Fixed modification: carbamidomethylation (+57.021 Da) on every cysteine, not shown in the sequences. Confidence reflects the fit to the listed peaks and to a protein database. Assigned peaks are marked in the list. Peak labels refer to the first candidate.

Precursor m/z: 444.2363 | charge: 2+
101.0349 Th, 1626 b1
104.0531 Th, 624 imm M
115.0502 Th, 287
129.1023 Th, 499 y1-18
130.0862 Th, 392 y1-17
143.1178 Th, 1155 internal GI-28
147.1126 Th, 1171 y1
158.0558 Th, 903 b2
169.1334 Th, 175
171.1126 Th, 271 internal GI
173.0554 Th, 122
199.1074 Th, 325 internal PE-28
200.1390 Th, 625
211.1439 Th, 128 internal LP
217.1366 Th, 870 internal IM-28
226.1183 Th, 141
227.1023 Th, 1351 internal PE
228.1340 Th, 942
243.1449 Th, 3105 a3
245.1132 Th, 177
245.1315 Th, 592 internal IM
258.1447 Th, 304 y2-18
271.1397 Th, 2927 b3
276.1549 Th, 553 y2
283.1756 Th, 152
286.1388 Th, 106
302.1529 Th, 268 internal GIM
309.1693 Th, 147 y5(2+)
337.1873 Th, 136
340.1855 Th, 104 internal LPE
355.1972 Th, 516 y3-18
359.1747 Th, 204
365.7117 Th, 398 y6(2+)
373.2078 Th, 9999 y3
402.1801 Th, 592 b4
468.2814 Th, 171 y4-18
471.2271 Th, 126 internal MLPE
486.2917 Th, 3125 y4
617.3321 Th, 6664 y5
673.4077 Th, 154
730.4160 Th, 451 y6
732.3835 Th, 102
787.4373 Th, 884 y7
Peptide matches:
1) [Carbamyl]-GGIMLPEK 99%
Elemental formula: C38H66N10O12S; Error: -0.2 ppm; Intensity explained: 92%; Bond coverage: 7 of 7; Species: Homo sapiens; Observed mass: 886.458 Da

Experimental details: Organism(s): Homo sapiens. The sample: material: cells; strain: 143B.TK- and its rho0 derivative (mixed); method: SILAC labelling, Q Exactive; silac mix: rho0 cells versus parental 143B.TK- cells. The proteins had been digested by trypsin. Note that fragmentation was by HCD.